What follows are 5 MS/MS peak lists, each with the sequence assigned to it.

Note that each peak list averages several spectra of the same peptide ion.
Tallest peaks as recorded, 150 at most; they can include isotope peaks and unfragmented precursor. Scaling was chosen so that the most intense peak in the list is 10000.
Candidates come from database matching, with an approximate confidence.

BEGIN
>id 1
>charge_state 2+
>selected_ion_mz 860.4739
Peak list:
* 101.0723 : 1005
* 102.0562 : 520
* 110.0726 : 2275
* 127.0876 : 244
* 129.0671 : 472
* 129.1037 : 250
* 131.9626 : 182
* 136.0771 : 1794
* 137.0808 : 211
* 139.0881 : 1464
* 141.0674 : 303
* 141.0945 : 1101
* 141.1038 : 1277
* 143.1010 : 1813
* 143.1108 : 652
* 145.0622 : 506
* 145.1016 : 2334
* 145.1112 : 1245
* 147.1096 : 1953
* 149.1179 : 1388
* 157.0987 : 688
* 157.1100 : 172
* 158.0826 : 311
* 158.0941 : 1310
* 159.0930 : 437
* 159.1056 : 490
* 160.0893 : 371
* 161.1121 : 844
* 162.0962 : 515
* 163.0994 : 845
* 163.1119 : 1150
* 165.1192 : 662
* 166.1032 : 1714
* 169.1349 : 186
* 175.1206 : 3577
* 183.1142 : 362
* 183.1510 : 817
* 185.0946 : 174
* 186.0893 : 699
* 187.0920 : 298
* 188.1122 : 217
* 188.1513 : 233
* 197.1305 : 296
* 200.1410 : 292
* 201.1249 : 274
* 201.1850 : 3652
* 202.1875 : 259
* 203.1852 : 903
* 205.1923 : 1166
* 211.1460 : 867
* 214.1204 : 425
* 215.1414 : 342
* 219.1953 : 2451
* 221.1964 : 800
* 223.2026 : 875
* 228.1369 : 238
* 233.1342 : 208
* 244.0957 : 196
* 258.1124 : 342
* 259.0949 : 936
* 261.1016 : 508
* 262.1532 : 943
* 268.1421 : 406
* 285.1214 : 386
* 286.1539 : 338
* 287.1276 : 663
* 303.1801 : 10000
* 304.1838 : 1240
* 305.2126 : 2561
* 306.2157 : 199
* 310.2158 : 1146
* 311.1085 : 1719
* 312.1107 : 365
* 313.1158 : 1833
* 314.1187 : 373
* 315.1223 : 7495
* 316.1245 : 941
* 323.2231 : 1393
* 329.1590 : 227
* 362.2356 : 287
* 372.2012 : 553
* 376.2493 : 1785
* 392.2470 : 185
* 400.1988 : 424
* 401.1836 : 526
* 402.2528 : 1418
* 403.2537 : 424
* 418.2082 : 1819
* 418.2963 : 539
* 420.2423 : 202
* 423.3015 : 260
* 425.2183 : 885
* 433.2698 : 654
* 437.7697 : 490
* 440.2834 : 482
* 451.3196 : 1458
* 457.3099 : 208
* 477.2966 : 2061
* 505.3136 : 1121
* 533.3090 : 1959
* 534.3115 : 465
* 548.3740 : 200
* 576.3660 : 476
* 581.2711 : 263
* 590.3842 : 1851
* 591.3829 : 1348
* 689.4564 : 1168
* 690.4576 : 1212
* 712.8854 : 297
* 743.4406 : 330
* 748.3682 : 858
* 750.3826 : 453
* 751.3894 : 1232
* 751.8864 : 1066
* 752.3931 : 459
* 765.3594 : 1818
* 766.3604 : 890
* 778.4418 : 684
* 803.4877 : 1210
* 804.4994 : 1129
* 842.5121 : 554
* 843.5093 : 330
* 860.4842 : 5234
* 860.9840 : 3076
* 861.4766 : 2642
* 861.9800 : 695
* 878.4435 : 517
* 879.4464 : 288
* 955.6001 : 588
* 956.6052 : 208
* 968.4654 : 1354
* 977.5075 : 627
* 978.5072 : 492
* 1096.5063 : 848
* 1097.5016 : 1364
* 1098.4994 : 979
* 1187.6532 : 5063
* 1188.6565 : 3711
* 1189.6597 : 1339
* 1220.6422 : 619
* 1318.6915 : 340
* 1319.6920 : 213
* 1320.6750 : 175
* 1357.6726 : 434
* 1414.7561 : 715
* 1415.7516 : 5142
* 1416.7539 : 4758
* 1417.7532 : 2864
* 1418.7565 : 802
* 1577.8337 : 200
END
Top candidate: [iTRAQ8plex]-PMPIVIPSYN[Deamidated]GAR
Posterior probability: 0.99
Assignments: y1 +R at 175.1206, y3 +GA at 303.1801, y4 +N[Deamidated] at 418.2082, y5 +Y at 581.2711, y7 +PS at 765.3594, y8 +I at 878.4435, y9 +V at 977.5075, y11 +PI at 1187.6532, y12 +M at 1318.6915, b2 +[iTRAQ8plex]-PM at 533.3090, b4 +PI at 743.4406, b5 +V at 842.5121, b6 +I at 955.6001, y1-18 at 157.1100, y1-17 at 158.0941, y3-17 at 286.1539, y4-18 at 400.1988, y4-17 at 401.1836, a2 at 505.3136, parent^2+ at 860.4842, internal-N[Deamidated]GA at 244.0957, internal-PIV at 310.2158, internal-PIVI at 423.3015, Y immonium at 136.0771, intact tag at 305.2126, Y immonium 13C at 137.0808, y3 13C at 304.1838, intact tag 13C at 306.2157, b2 13C at 534.3115, y7 13C at 766.3604, b5 13C at 843.5093, parent^2+ 13C at 860.9840, parent^2+ 13C2 at 861.4766, parent^2+ 13C3 at 861.9800, y8 13C at 879.4464, b6 13C at 956.6052, y9 13C at 978.5072, y11 13C at 1188.6565, y11 13C2 at 1189.6597, y12 13C at 1319.6920, y12 13C2 at 1320.6750

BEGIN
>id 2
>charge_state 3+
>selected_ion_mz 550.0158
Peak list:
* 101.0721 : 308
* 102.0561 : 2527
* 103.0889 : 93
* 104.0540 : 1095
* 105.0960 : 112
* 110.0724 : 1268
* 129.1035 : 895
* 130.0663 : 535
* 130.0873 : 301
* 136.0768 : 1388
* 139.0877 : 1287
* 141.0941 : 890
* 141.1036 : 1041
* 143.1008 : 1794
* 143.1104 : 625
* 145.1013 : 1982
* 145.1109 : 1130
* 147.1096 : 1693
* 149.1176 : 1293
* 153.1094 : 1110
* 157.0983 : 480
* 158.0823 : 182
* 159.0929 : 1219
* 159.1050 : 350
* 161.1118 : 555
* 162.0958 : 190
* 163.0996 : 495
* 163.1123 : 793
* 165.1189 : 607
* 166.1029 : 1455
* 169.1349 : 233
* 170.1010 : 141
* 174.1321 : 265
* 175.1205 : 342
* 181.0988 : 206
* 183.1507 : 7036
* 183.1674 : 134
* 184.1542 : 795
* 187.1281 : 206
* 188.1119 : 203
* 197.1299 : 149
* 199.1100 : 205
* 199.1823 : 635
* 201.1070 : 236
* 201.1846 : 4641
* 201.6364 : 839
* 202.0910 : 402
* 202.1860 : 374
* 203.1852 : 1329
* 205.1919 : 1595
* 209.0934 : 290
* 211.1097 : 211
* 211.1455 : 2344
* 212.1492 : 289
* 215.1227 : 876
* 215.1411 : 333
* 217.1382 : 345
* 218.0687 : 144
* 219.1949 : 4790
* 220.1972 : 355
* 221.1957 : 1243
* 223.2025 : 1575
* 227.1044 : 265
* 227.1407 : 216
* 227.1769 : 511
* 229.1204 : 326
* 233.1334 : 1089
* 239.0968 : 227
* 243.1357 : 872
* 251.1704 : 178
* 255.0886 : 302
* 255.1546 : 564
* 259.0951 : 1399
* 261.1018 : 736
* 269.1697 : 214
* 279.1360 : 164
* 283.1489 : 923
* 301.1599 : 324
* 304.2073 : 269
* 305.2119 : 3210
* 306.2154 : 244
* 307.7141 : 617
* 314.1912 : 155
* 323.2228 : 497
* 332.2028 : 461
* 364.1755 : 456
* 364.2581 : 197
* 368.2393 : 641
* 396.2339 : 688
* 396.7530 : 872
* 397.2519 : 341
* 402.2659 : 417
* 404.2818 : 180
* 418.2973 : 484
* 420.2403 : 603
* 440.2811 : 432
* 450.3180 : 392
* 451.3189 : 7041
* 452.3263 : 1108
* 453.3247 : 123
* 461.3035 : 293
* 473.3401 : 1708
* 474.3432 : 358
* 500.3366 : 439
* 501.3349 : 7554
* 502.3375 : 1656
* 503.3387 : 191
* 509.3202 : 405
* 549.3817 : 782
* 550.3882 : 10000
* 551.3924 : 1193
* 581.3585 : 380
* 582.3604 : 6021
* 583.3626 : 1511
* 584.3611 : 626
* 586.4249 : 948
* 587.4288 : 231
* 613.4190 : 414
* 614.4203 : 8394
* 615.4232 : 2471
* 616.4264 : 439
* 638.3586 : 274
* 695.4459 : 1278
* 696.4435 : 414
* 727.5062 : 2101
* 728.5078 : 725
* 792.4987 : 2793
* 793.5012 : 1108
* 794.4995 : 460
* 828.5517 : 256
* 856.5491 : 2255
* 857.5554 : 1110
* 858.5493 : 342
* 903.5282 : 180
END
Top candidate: [iTRAQ8plex]-PVLLEPIMK[iTRAQ8plex]
Posterior probability: 0.99
Assignments: y1 +K[iTRAQ8plex] at 451.3189, y2 +M at 582.3604, y3 +I at 695.4459, y4 +P at 792.4987, y4^2+ at 396.7530, b1 +[iTRAQ8plex]-P at 402.2659, b2 +V at 501.3349, b3 +L at 614.4203, b4 +L at 727.5062, b5 +E at 856.5491, y5-18 at 903.5282, a2 at 473.3401, a3 at 586.4249, a5 at 828.5517, E immonium at 102.0561, M immonium at 104.0540, intact tag at 305.2119, intact tag 13C at 306.2154, y4^2+ 13C at 397.2519, y1 13C at 452.3263, y1 13C2 at 453.3247, a2 13C at 474.3432, b2 13C at 502.3375, b2 13C2 at 503.3387, y2 13C at 583.3626, y2 13C2 at 584.3611, a3 13C at 587.4288, b3 13C at 615.4232, b3 13C2 at 616.4264, y3 13C at 696.4435, b4 13C at 728.5078, y4 13C at 793.5012, y4 13C2 at 794.4995, b5 13C at 857.5554, b5 13C2 at 858.5493

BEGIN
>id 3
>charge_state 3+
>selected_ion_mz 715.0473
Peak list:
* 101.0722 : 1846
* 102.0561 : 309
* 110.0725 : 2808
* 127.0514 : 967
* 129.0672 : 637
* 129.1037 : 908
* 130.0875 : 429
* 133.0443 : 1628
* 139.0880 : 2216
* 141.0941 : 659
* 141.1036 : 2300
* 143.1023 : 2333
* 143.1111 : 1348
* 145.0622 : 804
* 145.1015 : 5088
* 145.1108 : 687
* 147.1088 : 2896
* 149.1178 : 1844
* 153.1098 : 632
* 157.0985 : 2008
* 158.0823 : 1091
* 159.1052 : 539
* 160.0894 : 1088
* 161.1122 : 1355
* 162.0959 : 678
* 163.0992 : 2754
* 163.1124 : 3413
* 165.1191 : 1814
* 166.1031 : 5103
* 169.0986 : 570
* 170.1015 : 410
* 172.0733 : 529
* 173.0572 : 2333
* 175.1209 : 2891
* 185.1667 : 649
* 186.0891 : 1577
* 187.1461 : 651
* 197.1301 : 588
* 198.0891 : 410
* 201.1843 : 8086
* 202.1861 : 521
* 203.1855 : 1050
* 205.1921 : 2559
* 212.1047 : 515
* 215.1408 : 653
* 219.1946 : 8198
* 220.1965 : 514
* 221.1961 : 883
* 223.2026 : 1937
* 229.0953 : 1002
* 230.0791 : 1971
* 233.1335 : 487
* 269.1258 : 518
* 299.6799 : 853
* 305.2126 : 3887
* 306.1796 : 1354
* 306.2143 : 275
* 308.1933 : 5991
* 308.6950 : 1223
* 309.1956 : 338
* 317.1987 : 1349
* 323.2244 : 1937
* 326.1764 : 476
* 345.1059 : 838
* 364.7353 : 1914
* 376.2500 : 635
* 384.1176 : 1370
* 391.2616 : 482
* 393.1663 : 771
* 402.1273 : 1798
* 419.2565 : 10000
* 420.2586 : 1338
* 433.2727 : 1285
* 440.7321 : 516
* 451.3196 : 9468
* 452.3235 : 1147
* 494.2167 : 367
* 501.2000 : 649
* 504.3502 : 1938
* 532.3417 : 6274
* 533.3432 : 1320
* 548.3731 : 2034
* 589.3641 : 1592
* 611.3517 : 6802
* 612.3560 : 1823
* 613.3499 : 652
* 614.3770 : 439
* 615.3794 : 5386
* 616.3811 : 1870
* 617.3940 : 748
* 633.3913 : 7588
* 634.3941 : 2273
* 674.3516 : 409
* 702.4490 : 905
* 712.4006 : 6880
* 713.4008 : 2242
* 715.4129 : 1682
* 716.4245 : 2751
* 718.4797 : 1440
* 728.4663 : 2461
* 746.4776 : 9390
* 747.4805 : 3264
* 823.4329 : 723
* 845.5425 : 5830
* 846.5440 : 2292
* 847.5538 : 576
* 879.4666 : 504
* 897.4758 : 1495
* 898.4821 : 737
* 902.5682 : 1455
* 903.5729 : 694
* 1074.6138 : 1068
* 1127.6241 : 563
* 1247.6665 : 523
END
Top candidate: [iTRAQ8plex]-NITLVGGN[Deamidated]GDGQTC[Carbamidomethyl]K[iTRAQ8plex]
Posterior probability: 0.99
Assignments: y1 +K[iTRAQ8plex] at 451.3196, y2 +C[Carbamidomethyl] at 611.3517, y2^2+ at 306.1796, y3 +T at 712.4006, y5 +GQ at 897.4758, b1 +[iTRAQ8plex]-N at 419.2565, b2 +I at 532.3417, b3 +T at 633.3913, b4 +L at 746.4776, b5 +V at 845.5425, b6 +G at 902.5682, b8 +GN[Deamidated] at 1074.6138, y4-17 at 823.4329, y5-18 at 879.4666, y5-17^2+ at 440.7321, b3-18 at 615.3794, b4-18 at 728.4663, a1 at 391.2616, a2 at 504.3502, a4 at 718.4797, internal-GGN[Deamidated] at 230.0791, internal-GN[Deamidated]GD at 345.1059, Q immonium at 101.0722, C(cam) immonium at 133.0443, intact tag at 305.2126, intact tag 13C at 306.2143, b1 13C at 420.2586, y1 13C at 452.3235, b2 13C at 533.3432, y2 13C at 612.3560, y2 13C2 at 613.3499, b3-18 13C at 616.3811, b3-18 13C2 at 617.3940, b3 13C at 634.3941, y3 13C at 713.4008, b4 13C at 747.4805, b5 13C at 846.5440, b5 13C2 at 847.5538, y5 13C at 898.4821, b6 13C at 903.5729

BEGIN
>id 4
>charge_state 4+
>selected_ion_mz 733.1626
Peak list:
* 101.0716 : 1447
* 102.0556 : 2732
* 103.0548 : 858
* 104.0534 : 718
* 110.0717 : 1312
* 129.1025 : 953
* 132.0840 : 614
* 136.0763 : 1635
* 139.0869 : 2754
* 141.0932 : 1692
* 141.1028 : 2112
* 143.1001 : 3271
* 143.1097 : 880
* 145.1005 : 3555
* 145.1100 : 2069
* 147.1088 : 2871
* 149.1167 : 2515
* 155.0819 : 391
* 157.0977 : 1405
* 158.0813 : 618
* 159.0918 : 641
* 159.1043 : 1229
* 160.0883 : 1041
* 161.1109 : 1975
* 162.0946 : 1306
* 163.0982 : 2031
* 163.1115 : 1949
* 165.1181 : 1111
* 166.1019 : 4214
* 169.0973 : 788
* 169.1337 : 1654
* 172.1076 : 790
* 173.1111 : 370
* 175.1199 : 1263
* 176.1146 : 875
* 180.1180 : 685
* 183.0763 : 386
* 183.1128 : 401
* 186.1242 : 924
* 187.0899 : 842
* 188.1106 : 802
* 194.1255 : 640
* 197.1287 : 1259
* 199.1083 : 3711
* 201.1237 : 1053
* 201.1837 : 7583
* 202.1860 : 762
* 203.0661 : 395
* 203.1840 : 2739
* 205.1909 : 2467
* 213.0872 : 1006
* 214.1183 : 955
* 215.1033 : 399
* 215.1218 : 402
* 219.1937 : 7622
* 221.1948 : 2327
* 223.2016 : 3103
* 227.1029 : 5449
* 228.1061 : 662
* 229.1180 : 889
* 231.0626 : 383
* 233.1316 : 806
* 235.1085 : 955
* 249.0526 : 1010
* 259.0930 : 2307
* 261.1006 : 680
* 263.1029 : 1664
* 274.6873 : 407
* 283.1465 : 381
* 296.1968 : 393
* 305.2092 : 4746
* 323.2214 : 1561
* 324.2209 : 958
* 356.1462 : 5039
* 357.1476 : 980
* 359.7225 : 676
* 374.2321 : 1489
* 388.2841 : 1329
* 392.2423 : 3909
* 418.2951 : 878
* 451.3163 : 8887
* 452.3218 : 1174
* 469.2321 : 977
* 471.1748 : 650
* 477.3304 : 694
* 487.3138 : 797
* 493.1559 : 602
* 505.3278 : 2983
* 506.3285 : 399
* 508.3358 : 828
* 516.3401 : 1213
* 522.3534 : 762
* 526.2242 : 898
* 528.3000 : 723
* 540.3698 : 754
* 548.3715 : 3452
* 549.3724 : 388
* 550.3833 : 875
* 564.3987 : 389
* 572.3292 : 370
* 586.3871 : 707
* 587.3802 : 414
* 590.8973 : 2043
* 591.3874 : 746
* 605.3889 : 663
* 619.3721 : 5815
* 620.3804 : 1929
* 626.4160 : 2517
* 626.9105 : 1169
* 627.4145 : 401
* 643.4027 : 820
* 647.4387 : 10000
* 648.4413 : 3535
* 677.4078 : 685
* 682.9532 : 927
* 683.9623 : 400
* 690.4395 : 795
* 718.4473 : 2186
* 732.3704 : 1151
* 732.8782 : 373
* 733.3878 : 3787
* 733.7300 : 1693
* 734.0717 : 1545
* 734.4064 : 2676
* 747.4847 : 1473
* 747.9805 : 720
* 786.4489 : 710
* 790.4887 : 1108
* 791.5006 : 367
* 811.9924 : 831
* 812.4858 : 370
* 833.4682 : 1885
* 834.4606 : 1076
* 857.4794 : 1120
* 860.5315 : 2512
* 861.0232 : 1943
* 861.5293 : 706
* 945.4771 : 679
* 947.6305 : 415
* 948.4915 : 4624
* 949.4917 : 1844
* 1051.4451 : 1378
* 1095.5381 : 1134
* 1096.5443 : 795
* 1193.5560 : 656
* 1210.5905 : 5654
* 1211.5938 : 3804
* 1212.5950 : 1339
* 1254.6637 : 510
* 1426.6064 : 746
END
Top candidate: [iTRAQ8plex]-SINVDDFDPEELATK[iTRAQ8plex]PVK[iTRAQ8plex]
Posterior probability: 0.99
Assignments: y1 +K[iTRAQ8plex] at 451.3163, y2 +V at 550.3833, y3 +P at 647.4387, y4^2+ +K[iTRAQ8plex] at 540.3698, y5^2+ +T at 590.8973, y6^2+ +A at 626.4160, y7^2+ +L at 682.9532, y8^2+ +E at 747.4847, y9^2+ +E at 811.9924, y10^2+ +P at 860.5315, b1 +[iTRAQ8plex]-S at 392.2423, b2 +I at 505.3278, b3 +N at 619.3721, b4 +V at 718.4473, b5 +D at 833.4682, b6 +D at 948.4915, b7 +F at 1095.5381, b8 +D at 1210.5905, b2-18 at 487.3138, b8-17 at 1193.5560, a2 at 477.3304, a3 at 591.3874, a4 at 690.4395, internal-PEE at 356.1462, internal-PEEL at 469.2321, internal-DPEE at 471.1748, internal-DDFD at 493.1559, internal-ATK[iTRAQ8plex]-18 at 587.3802, internal-ATK[iTRAQ8plex] at 605.3889, E immonium at 102.0556, intact tag at 305.2092, internal-PEE 13C at 357.1476, y1 13C at 452.3218, b2 13C at 506.3285, b3 13C at 620.3804, y6^2+ 13C at 626.9105, y6^2+ 13C2 at 627.4145, y3 13C at 648.4413, y8^2+ 13C at 747.9805, y9^2+ 13C at 812.4858, b5 13C at 834.4606, y10^2+ 13C at 861.0232, y10^2+ 13C2 at 861.5293, b6 13C at 949.4917, b7 13C at 1096.5443, b8 13C at 1211.5938, b8 13C2 at 1212.5950

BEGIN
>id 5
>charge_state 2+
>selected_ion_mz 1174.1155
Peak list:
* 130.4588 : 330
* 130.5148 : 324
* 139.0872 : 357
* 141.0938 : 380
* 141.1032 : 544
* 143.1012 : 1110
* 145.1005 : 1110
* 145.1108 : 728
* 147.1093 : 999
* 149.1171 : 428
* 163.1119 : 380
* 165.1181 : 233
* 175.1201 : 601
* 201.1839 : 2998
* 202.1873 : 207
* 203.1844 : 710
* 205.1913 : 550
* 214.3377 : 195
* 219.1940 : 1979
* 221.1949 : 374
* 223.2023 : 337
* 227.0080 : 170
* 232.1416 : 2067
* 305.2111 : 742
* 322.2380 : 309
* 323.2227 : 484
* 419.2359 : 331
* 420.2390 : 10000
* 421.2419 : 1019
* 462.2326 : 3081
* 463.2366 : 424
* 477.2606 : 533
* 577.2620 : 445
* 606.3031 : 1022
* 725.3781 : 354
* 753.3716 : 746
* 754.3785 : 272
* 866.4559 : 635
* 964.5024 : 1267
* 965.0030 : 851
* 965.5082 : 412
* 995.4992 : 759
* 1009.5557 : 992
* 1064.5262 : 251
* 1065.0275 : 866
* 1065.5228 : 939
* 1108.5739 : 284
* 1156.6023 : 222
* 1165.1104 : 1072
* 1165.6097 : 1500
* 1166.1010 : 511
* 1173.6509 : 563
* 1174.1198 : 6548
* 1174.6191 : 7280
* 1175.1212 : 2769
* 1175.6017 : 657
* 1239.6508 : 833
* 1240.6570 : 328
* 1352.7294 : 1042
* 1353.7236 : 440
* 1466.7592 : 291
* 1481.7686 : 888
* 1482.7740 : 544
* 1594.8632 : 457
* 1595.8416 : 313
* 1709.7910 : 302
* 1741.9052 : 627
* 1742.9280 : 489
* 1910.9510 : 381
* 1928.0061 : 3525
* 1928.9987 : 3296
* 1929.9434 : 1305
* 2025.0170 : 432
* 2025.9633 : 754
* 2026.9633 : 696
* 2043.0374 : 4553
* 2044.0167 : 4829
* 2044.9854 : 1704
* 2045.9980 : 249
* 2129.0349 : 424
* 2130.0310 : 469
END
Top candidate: [iTRAQ8plex]-N[Deamidated]GEFIEITEK[iTRAQ8plex]DTEGR
Posterior probability: 0.99
Assignments: y1 +R at 175.1201, y2 +G at 232.1416, y4 +TE at 462.2326, y5 +D at 577.2620, y6 +K[iTRAQ8plex] at 1009.5557, y8 +TE at 1239.6508, y9 +I at 1352.7294, y10 +E at 1481.7686, y11 +I at 1594.8632, y12 +F at 1741.9052, y14 +GE at 1928.0061, y14^2+ at 964.5024, b1 +[iTRAQ8plex]-N[Deamidated] at 420.2390, b2 +G at 477.2606, b3 +E at 606.3031, b4 +F at 753.3716, b5 +I at 866.4559, b6 +E at 995.4992, b7 +I at 1108.5739, y14-17 at 1910.9510, a4 at 725.3781, parent-18^2+ at 1165.1104, parent^2+ at 1174.1198, intact tag at 305.2111, b1 13C at 421.2419, y4 13C at 463.2366, b4 13C at 754.3785, y14^2+ 13C at 965.0030, y14^2+ 13C2 at 965.5082, parent-18^2+ 13C at 1165.6097, parent-18^2+ 13C2 at 1166.1010, parent^2+ 13C at 1174.6191, parent^2+ 13C2 at 1175.1212, y8 13C at 1240.6570, y9 13C at 1353.7236, y10 13C at 1482.7740, y11 13C at 1595.8416, y12 13C at 1742.9280, y14 13C at 1928.9987

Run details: Species of origin: Escherichia coli. Fragmentation | HCD.